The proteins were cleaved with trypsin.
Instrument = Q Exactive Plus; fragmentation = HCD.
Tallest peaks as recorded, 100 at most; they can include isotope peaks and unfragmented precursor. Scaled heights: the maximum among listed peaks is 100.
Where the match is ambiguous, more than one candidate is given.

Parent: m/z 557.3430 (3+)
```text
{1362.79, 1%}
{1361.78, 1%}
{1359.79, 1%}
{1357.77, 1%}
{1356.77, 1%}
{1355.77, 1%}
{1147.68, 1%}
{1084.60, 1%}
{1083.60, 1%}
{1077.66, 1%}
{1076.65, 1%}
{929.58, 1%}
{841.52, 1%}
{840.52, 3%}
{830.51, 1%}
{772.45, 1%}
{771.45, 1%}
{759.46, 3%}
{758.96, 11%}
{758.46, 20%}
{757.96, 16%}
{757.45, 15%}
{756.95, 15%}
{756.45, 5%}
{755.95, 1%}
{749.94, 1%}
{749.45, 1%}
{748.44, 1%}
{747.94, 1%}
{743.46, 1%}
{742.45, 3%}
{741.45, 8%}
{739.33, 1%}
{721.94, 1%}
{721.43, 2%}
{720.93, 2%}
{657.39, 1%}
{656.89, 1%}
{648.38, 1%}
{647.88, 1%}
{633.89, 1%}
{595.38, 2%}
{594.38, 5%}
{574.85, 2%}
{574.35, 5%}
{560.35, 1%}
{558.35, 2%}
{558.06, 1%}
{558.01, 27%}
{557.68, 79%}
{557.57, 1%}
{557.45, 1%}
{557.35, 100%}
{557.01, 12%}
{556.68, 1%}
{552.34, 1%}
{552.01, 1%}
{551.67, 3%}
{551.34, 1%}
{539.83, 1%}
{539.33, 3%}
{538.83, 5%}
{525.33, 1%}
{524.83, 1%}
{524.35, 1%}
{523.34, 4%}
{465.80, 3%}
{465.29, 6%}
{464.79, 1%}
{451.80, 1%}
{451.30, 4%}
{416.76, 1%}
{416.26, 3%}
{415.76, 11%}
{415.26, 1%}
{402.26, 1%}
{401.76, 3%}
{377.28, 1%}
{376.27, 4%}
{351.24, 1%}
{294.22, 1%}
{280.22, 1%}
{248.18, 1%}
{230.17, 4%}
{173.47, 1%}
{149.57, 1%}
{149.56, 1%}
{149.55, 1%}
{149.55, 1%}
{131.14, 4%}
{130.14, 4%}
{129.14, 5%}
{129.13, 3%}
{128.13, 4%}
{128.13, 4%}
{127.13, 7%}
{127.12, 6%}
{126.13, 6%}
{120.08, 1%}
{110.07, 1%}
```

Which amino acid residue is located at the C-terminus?
Lysine [K].

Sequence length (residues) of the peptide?
The peptide has 8 residues.

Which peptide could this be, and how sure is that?
[+229.1629]-K[+229.1629]NEVFAFK[+229.1629] (99%)

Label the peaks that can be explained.
precursor 3+ 557.35, precursor 3+ isotope 557.68, precursor 3+ 2nd isotope 558.01, b3 2+ 415.76, y4 741.45, reporter ion 127.13, reporter ion 126.13, b4 2+ 465.29, reporter ion 127.12, y3 594.38, reporter ion 129.14, b5 2+ 538.83, b6 2+ 574.35, y2 523.34, reporter ion 130.14, reporter ion 131.14, cleaved tag 230.17, reporter ion 128.13, reporter ion 128.13, y1 376.27, b3 2+ isotope 416.26, reporter ion 129.13, y4 isotope 742.45, precursor-NH3 3+ 551.67, b5 2+ isotope 539.33, b4 2+ isotope 465.80, y5 840.52, b6 2+ isotope 574.85, precursor 3+ 3rd isotope 558.35, y3 isotope 595.38, precursor-H2O 3+ 551.34, b7 2+ 647.88, precursor-NH3 3+ isotope 552.01, b3 830.51, imm F 120.08, y7 1083.60, y5 isotope 841.52, b4 929.58, b6 1147.68, b5 1076.65, y2 isotope 524.35, precursor-NH3 3+ 2nd isotope 552.34, b2 2+ 351.24, b5 2+ 2nd isotope 539.83, b1 2+ 294.22, b7 2+ isotope 648.38, y4 2nd isotope 743.46, y7 isotope 1084.60, y1 isotope 377.28, b5 isotope 1077.66, b3 2+ 2nd isotope 416.76

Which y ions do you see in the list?
y1, y2, y3, y4, y5 and y7.

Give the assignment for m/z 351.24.
The peak at m/z 351.24 is the ion b2 2+, which here means the first 2 residues (KN), charge 2+.